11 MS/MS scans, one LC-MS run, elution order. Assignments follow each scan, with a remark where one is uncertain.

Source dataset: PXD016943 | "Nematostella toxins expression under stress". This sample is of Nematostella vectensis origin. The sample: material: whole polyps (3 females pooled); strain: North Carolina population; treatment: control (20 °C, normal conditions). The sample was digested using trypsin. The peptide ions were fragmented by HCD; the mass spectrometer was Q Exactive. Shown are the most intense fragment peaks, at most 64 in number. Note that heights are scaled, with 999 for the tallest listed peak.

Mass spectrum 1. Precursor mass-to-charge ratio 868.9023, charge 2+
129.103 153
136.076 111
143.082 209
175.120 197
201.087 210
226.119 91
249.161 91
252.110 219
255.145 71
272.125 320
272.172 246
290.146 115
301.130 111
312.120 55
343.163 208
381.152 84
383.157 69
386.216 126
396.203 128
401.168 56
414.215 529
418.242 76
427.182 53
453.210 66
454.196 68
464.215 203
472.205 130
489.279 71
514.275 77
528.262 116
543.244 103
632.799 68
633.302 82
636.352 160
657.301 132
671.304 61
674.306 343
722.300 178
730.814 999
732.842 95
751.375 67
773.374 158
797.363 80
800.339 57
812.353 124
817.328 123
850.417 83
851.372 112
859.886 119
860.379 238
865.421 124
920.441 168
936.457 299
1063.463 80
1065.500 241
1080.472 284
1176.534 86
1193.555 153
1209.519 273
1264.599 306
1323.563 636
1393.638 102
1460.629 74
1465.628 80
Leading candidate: AAEAEAQEANDFAKDR via the M+1 peak, probability 0.99
Monoisotopic mass: 1734.7809 Da; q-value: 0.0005; Species: Nematostella vectensis
Fragment matches:
129.103 153 ?
136.076 111 ?
143.082 209 b2
175.120 197 y1
201.087 210 ?
226.119 91 ?
249.161 91 ?
252.110 219 ?
255.145 71 ?
272.125 320 b3
272.172 246 ?
290.146 115 y2
301.130 111 ?
312.120 55 ?
343.163 208 b4
381.152 84 ?
383.157 69 ?
386.216 126 ?
396.203 128 ?
401.168 56 int. AEAE
414.215 529 ?
418.242 76 y3
427.182 53 ?
453.210 66 ?
454.196 68 b5-18
464.215 203 ?
472.205 130 b5
489.279 71 y4
514.275 77 ?
528.262 116 ?
543.244 103 b6
632.799 68 y11^2
633.302 82 y11^2 13C
636.352 160 y5
657.301 132 ?
671.304 61 b7
674.306 343 ?
722.300 178 ?
730.814 999 ?
732.842 95 y13^2
751.375 67 y6
773.374 158 ?
797.363 80 y14^2
800.339 57 b8
812.353 124 ?
817.328 123 ?
850.417 83 ?
851.372 112 ?
859.886 119 p-17^2
860.379 238 ?
865.421 124 y7
920.441 168 ?
936.457 299 y8
1063.463 80 ?
1065.500 241 y9
1080.472 284 ?
1176.534 86 y10-17
1193.555 153 y10
1209.519 273 ?
1264.599 306 y11
1323.563 636 ?
1393.638 102 y12
1460.629 74 ?
1465.628 80 ?

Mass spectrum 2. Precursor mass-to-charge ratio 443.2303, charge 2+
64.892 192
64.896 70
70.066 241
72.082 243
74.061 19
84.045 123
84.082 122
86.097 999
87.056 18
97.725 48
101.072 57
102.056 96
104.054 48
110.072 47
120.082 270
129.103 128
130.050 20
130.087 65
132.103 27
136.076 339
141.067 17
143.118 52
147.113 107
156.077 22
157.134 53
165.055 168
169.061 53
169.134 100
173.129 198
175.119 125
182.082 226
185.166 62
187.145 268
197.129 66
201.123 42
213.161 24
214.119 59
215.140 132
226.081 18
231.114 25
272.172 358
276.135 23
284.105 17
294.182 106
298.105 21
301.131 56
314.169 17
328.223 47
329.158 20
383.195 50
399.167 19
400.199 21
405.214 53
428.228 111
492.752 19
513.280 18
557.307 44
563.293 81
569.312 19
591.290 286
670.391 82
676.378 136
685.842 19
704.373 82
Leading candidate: no confident match

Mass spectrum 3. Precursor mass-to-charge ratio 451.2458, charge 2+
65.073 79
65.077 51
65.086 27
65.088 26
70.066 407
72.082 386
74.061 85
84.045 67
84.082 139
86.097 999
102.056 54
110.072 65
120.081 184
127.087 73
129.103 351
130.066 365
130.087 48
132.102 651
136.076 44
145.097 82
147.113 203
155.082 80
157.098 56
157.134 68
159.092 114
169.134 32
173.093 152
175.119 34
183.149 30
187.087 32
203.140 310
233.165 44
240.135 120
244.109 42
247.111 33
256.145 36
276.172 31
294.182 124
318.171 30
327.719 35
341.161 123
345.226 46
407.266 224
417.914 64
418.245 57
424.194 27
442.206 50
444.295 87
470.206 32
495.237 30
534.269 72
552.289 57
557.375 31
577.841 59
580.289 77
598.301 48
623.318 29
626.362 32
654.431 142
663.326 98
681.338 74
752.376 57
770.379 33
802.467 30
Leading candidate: EKGPWTAL, probability 0.35; alternatively something else, probability 0.65
Fragment matches:
65.073 79 ?
65.077 51 ?
65.086 27 ?
65.088 26 ?
70.066 407 P immonium
72.082 386 ?
74.061 85 T immonium
84.045 67 E-18 immonium
84.082 139 K-17 immonium
86.097 999 L/I immonium
102.056 54 a1
110.072 65 ?
120.081 184 ?
127.087 73 ?
129.103 351 ?
130.066 365 ?
130.087 48 ?
132.102 651 y1
136.076 44 ?
145.097 82 ?
147.113 203 ?
155.082 80 ?
157.098 56 ?
157.134 68 ?
159.092 114 W immonium
169.134 32 ?
173.093 152 ?
175.119 34 ?
183.149 30 ?
187.087 32 ?
203.140 310 y2
233.165 44 ?
240.135 120 b2-18
244.109 42 ?
247.111 33 ?
256.145 36 ?
276.172 31 ?
294.182 124 ?
318.171 30 ?
327.719 35 ?
341.161 123 int. GPW
345.226 46 ?
407.266 224 ?
417.914 64 ?
418.245 57 ?
424.194 27 ?
442.206 50 int. GPWT
444.295 87 ?
470.206 32 ?
495.237 30 ?
534.269 72 ?
552.289 57 ?
557.375 31 ?
577.841 59 ?
580.289 77 b5-18
598.301 48 b5
623.318 29 ?
626.362 32 ?
654.431 142 ?
663.326 98 ?
681.338 74 b6-18
752.376 57 b7-18
770.379 33 b7
802.467 30 ?

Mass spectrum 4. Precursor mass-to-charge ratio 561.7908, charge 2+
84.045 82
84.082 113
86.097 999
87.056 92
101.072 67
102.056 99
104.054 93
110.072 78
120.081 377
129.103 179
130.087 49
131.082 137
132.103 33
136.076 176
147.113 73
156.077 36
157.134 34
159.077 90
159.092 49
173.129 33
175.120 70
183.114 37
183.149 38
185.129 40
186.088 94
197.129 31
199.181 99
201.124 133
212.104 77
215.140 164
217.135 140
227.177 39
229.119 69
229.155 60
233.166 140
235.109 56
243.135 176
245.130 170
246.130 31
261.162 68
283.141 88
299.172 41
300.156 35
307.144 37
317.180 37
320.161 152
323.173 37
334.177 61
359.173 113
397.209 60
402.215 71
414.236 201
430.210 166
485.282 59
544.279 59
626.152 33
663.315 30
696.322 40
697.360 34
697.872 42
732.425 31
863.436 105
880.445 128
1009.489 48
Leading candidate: IEALDTDFAK, probability 0.65; alternatively something else, probability 0.35
Fragment matches:
84.045 82 E-18 immonium
84.082 113 K-17 immonium
86.097 999 L/I immonium
87.056 92 ?
101.072 67 ?
102.056 99 E immonium
104.054 93 ?
110.072 78 ?
120.081 377 F immonium
129.103 179 y1-18
130.087 49 y1-17
131.082 137 ?
132.103 33 ?
136.076 176 ?
147.113 73 y1
156.077 36 ?
157.134 34 ?
159.077 90 ?
159.092 49 ?
173.129 33 ?
175.120 70 ?
183.114 37 ?
183.149 38 ?
185.129 40 ?
186.088 94 ?
197.129 31 ?
199.181 99 ?
201.124 133 y2-17
212.104 77 ?
215.140 164 a2
217.135 140 ?
227.177 39 ?
229.119 69 ?
229.155 60 ?
233.166 140 ?
235.109 56 ?
243.135 176 b2
245.130 170 ?
246.130 31 ?
261.162 68 ?
283.141 88 ?
299.172 41 ?
300.156 35 int. ALD
307.144 37 ?
317.180 37 ?
320.161 152 ?
323.173 37 ?
334.177 61 ?
359.173 113 ?
397.209 60 ?
402.215 71 ?
414.236 201 ?
430.210 166 ?
485.282 59 ?
544.279 59 ?
626.152 33 ?
663.315 30 ?
696.322 40 y6
697.360 34 ?
697.872 42 ?
732.425 31 ?
863.436 105 ?
880.445 128 y8
1009.489 48 y9

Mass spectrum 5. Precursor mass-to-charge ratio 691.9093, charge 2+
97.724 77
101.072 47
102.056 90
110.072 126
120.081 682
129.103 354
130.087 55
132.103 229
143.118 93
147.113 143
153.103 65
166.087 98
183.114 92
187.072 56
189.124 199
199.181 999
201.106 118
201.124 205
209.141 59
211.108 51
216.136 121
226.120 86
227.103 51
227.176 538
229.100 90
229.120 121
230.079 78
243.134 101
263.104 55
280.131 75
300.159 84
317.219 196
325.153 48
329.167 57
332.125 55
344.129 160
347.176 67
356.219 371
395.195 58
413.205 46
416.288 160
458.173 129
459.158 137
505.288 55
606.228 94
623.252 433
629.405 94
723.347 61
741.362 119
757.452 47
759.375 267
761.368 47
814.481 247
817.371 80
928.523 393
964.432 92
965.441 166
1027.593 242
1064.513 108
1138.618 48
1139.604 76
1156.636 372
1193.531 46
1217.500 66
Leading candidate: LIEVNGQNVVGLK, probability 0.99
Monoisotopic mass: 1381.7929 Da; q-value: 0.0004; Species: Nematostella vectensis
Fragment matches:
97.724 77 ?
101.072 47 Q immonium
102.056 90 E immonium
110.072 126 ?
120.081 682 ?
129.103 354 y1-18
130.087 55 y1-17
132.103 229 ?
143.118 93 ?
147.113 143 y1
153.103 65 ?
166.087 98 ?
183.114 92 ?
187.072 56 ?
189.124 199 ?
199.181 999 a2
201.106 118 ?
201.124 205 int. EV-28
209.141 59 ?
211.108 51 int. EV-18
216.136 121 ?
226.120 86 ?
227.103 51 ?
227.176 538 b2
229.100 90 ?
229.120 121 int. EV
230.079 78 ?
243.134 101 int. IE
263.104 55 ?
280.131 75 ?
300.159 84 ?
317.219 196 y3
325.153 48 ?
329.167 57 ?
332.125 55 ?
344.129 160 ?
347.176 67 ?
356.219 371 b3
395.195 58 ?
413.205 46 ?
416.288 160 y4
458.173 129 ?
459.158 137 ?
505.288 55 ?
606.228 94 ?
623.252 433 ?
629.405 94 y6
723.347 61 ?
741.362 119 ?
757.452 47 y7
759.375 267 ?
761.368 47 ?
814.481 247 y8
817.371 80 ?
928.523 393 y9
964.432 92 ?
965.441 166 ?
1027.593 242 y10
1064.513 108 ?
1138.618 48 y11-18
1139.604 76 y11-17
1156.636 372 y11
1193.531 46 ?
1217.500 66 ?

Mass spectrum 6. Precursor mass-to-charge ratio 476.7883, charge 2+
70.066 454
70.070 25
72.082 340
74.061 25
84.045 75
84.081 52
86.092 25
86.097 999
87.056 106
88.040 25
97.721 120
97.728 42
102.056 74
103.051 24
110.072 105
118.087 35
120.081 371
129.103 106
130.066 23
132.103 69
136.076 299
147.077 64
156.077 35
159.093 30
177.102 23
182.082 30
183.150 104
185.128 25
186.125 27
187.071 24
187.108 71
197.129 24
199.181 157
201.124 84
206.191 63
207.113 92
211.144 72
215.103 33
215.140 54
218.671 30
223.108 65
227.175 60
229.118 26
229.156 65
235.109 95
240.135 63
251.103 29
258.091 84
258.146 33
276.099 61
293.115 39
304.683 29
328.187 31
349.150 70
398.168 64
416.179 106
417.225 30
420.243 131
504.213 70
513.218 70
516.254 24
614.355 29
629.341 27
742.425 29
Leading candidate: LPLIFHVN, probability 0.45; alternatively something else, probability 0.55
Fragment matches:
70.066 454 P immonium
70.070 25 ?
72.082 340 V immonium
74.061 25 ?
84.045 75 ?
84.081 52 ?
86.092 25 ?
86.097 999 L/I immonium
87.056 106 N immonium
88.040 25 ?
97.721 120 ?
97.728 42 ?
102.056 74 ?
103.051 24 ?
110.072 105 H immonium
118.087 35 ?
120.081 371 F immonium
129.103 106 ?
130.066 23 ?
132.103 69 ?
136.076 299 ?
147.077 64 ?
156.077 35 ?
159.093 30 ?
177.102 23 ?
182.082 30 ?
183.150 104 a2
185.128 25 ?
186.125 27 ?
187.071 24 ?
187.108 71 ?
197.129 24 ?
199.181 157 int. LI-28
201.124 84 ?
206.191 63 ?
207.113 92 ?
211.144 72 b2
215.103 33 y2-17
215.140 54 ?
218.671 30 ?
223.108 65 ?
227.175 60 int. LI
229.118 26 ?
229.156 65 ?
235.109 95 ?
240.135 63 ?
251.103 29 ?
258.091 84 ?
258.146 33 ?
276.099 61 ?
293.115 39 ?
304.683 29 ?
328.187 31 ?
349.150 70 ?
398.168 64 ?
416.179 106 ?
417.225 30 ?
420.243 131 y7^2
504.213 70 ?
513.218 70 ?
516.254 24 y4
614.355 29 ?
629.341 27 y5
742.425 29 y6

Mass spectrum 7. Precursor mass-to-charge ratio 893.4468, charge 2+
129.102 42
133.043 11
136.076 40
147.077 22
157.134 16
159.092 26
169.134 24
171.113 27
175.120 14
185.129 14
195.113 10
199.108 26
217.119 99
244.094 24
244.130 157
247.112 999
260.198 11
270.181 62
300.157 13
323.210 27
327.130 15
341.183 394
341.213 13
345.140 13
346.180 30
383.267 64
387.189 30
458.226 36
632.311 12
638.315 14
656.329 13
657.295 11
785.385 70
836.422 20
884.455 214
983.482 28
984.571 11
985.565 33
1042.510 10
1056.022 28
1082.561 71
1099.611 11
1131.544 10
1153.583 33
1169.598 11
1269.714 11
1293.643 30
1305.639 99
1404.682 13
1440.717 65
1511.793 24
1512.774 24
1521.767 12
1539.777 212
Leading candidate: SALDAPTPPKEDAFVPM, probability 0.90
Monoisotopic mass: 1784.8655 Da; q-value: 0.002; Species: Nematostella vectensis
Fragment matches:
129.102 42 ?
133.043 11 ?
136.076 40 ?
147.077 22 ?
157.134 16 int. AL-28
159.092 26 ?
169.134 24 ?
171.113 27 int. PT-28
175.120 14 ?
185.129 14 int. AL
195.113 10 int. PP
199.108 26 int. PT
217.119 99 ?
244.094 24 ?
244.130 157 ?
247.112 999 y2
260.198 11 ?
270.181 62 ?
300.157 13 int. ALD
323.210 27 int. PPK
327.130 15 ?
341.183 394 ?
341.213 13 ?
345.140 13 ?
346.180 30 y3
383.267 64 ?
387.189 30 b4
458.226 36 b5
632.311 12 ?
638.315 14 b7-18
656.329 13 b7
657.295 11 ?
785.385 70 ?
836.422 20 ?
884.455 214 ?
983.482 28 ?
984.571 11 ?
985.565 33 ?
1042.510 10 ?
1056.022 28 ?
1082.561 71 ?
1099.611 11 ?
1131.544 10 ?
1153.583 33 ?
1169.598 11 ?
1269.714 11 ?
1293.643 30 b13
1305.639 99 ?
1404.682 13 ?
1440.717 65 b14
1511.793 24 ?
1512.774 24 ?
1521.767 12 b15-18
1539.777 212 b15

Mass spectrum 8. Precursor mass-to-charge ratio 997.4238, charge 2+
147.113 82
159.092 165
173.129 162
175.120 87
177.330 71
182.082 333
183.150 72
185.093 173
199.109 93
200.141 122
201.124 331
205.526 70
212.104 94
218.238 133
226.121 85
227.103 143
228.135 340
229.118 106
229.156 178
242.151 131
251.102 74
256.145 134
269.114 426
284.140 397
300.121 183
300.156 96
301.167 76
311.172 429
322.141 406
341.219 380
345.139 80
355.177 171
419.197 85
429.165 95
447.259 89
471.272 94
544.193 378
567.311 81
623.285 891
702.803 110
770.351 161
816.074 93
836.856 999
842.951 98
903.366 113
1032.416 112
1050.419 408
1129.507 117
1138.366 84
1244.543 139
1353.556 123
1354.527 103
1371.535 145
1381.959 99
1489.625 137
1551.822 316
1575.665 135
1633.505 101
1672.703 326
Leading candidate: TGYPSDEDC(+57.02)AKFPWASY, probability 0.99
Monoisotopic mass: 1992.8200 Da; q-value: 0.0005
Fragment matches:
147.113 82 ?
159.092 165 W immonium
173.129 162 ?
175.120 87 ?
177.330 71 ?
182.082 333 y1
183.150 72 ?
185.093 173 int. PS
199.109 93 ?
200.141 122 int. AK
201.124 331 ?
205.526 70 ?
212.104 94 ?
218.238 133 ?
226.121 85 ?
227.103 143 ?
228.135 340 ?
229.118 106 ?
229.156 178 ?
242.151 131 ?
251.102 74 y2-18
256.145 134 int. PW-28
269.114 426 y2
284.140 397 int. PW
300.121 183 int. PSD
300.156 96 ?
301.167 76 ?
311.172 429 ?
322.141 406 b3
341.219 380 ?
345.139 80 ?
355.177 171 int. PWA
419.197 85 b4
429.165 95 int. PSDE
447.259 89 ?
471.272 94 ?
544.193 378 int. PSDED
567.311 81 ?
623.285 891 y5
702.803 110 ?
770.351 161 y6
816.074 93 ?
836.856 999 y14^2
842.951 98 ?
903.366 113 ?
1032.416 112 ?
1050.419 408 ?
1129.507 117 y9
1138.366 84 ?
1244.543 139 y10
1353.556 123 b12-18
1354.527 103 b12-17
1371.535 145 b12
1381.959 99 ?
1489.625 137 ?
1551.822 316 ?
1575.665 135 y13
1633.505 101 ?
1672.703 326 y14

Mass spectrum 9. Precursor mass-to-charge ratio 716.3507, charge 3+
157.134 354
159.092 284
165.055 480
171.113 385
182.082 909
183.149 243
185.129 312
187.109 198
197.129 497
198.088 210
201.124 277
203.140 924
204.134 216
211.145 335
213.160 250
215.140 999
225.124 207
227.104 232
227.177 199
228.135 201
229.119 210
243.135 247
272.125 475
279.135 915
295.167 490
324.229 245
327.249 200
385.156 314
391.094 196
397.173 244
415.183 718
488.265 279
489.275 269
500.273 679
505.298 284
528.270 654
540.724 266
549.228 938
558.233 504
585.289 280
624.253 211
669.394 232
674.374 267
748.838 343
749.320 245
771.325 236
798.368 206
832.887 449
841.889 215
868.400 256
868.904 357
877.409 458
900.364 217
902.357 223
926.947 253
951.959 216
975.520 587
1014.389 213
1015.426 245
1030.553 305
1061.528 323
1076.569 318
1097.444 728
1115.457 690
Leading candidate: FDDGDKIQHDPLDVSAVIY, probability 0.90
Monoisotopic mass: 2146.0219 Da; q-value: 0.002; Species: Nematostella vectensis
Fragment matches:
157.134 354 ?
159.092 284 ?
165.055 480 ?
171.113 385 ?
182.082 909 y1
183.149 243 ?
185.129 312 ?
187.109 198 ?
197.129 497 ?
198.088 210 ?
201.124 277 ?
203.140 924 ?
204.134 216 ?
211.145 335 ?
213.160 250 ?
215.140 999 ?
225.124 207 ?
227.104 232 ?
227.177 199 ?
228.135 201 ?
229.119 210 ?
243.135 247 ?
272.125 475 ?
279.135 915 ?
295.167 490 y2
324.229 245 ?
327.249 200 ?
385.156 314 ?
391.094 196 ?
397.173 244 ?
415.183 718 ?
488.265 279 ?
489.275 269 ?
500.273 679 ?
505.298 284 ?
528.270 654 ?
540.724 266 ?
549.228 938 ?
558.233 504 ?
585.289 280 ?
624.253 211 ?
669.394 232 ?
674.374 267 ?
748.838 343 b13^2
749.320 245 ?
771.325 236 ?
798.368 206 b14^2
832.887 449 b15-18^2
841.889 215 b15^2
868.400 256 b16-18^2
868.904 357 b16-17^2
877.409 458 b16^2
900.364 217 ?
902.357 223 ?
926.947 253 b17^2
951.959 216 ?
975.520 587 ?
1014.389 213 ?
1015.426 245 ?
1030.553 305 ?
1061.528 323 ?
1076.569 318 ?
1097.444 728 ?
1115.457 690 ?

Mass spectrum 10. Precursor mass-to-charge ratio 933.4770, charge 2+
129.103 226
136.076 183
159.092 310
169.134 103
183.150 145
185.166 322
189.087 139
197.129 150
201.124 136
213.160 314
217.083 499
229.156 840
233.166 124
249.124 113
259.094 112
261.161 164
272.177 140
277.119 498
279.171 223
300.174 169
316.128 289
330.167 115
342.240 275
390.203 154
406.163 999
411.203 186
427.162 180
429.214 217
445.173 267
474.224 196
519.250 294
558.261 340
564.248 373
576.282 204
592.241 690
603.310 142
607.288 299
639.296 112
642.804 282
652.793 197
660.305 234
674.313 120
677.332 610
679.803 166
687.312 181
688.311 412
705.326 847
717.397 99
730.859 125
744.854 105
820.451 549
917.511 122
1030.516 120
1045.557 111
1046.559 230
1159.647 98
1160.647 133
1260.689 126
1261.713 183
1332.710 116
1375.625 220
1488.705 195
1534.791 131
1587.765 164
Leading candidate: SPIYHLDGFNC(+57.02)ALVIF, probability 0.60; alternatively something else, probability 0.40
Fragment matches:
129.103 226 ?
136.076 183 Y immonium
159.092 310 ?
169.134 103 ?
183.150 145 ?
185.166 322 ?
189.087 139 ?
197.129 150 ?
201.124 136 ?
213.160 314 ?
217.083 499 ?
229.156 840 ?
233.166 124 ?
249.124 113 ?
259.094 112 ?
261.161 164 y2-18
272.177 140 ?
277.119 498 ?
279.171 223 y2
300.174 169 ?
316.128 289 ?
330.167 115 ?
342.240 275 ?
390.203 154 ?
406.163 999 ?
411.203 186 ?
427.162 180 ?
429.214 217 ?
445.173 267 ?
474.224 196 ?
519.250 294 ?
558.261 340 ?
564.248 373 ?
576.282 204 ?
592.241 690 ?
603.310 142 ?
607.288 299 ?
639.296 112 ?
642.804 282 ?
652.793 197 b11^2
660.305 234 ?
674.313 120 ?
677.332 610 ?
679.803 166 b12-17^2
687.312 181 ?
688.311 412 b12^2
705.326 847 ?
717.397 99 ?
730.859 125 ?
744.854 105 b13^2
820.451 549 ?
917.511 122 ?
1030.516 120 b9
1045.557 111 ?
1046.559 230 ?
1159.647 98 ?
1160.647 133 ?
1260.689 126 ?
1261.713 183 ?
1332.710 116 ?
1375.625 220 b12
1488.705 195 b13
1534.791 131 ?
1587.765 164 b14

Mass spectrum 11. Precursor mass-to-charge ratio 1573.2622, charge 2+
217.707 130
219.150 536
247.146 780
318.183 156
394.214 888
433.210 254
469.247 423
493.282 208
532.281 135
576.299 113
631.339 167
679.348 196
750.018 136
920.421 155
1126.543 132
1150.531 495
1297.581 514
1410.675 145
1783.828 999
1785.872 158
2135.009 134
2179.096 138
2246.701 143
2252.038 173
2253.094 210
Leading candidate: FVFVADVDPSGNLPEFLFTENETNTWR via the M+1 peak, probability 0.90
Monoisotopic mass: 3143.4876 Da; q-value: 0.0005; Species: Nematostella vectensis
Fragment matches:
217.707 130 ?
219.150 536 a2
247.146 780 b2
318.183 156 int. FVA
394.214 888 b3
433.210 254 int. FVAD
469.247 423 ?
493.282 208 b4
532.281 135 ?
576.299 113 y4
631.339 167 ?
679.348 196 b6
750.018 136 ?
920.421 155 y7
1126.543 132 y19^2
1150.531 495 y9
1297.581 514 y10
1410.675 145 y11
1783.828 999 y14
1785.872 158 ?
2135.009 134 ?
2179.096 138 ?
2246.701 143 ?
2252.038 173 y19
2253.094 210 ?